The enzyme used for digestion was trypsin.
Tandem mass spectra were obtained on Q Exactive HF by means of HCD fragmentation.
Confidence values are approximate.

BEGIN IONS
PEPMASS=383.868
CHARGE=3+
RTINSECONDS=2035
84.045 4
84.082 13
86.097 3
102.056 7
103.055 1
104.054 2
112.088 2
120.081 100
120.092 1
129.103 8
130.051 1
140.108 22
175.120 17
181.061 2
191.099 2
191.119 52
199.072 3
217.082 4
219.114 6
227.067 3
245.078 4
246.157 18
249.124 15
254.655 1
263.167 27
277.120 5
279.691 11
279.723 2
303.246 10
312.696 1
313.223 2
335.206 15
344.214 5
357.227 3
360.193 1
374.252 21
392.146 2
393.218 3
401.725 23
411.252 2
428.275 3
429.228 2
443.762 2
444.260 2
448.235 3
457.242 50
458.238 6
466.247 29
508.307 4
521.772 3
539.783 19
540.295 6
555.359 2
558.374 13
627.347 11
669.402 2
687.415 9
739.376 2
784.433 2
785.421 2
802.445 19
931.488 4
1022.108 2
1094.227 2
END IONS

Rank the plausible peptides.
AFEDEK[+56.0262]KAR [strong, 90%]

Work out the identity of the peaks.
84.045	Imm-E-H2O
84.082	Imm-K-NH3
102.056	Imm-E
112.088	Imm-R-NH3
120.081	Imm-F
175.120	y1
191.119	a2
217.082	internal ED-CO
219.114	b2
227.067	internal ED-H2O
245.078	internal ED
246.157	y2
249.124	internal FE-CO
277.120	internal FE
279.691	y4++
313.223	internal K[+56.0262]K
335.206	y5-H2O++
344.214	y5++
357.227	y3-NH3
360.193	y8+++
374.252	y3
392.146	internal FED
401.725	y6++
457.242	y7-H2O++
466.247	y7++
539.783	y8++
558.374	y4
669.402	y5-H2O
687.415	y5
784.433	y6-H2O
785.421	y6-NH3
802.445	y6
931.488	y7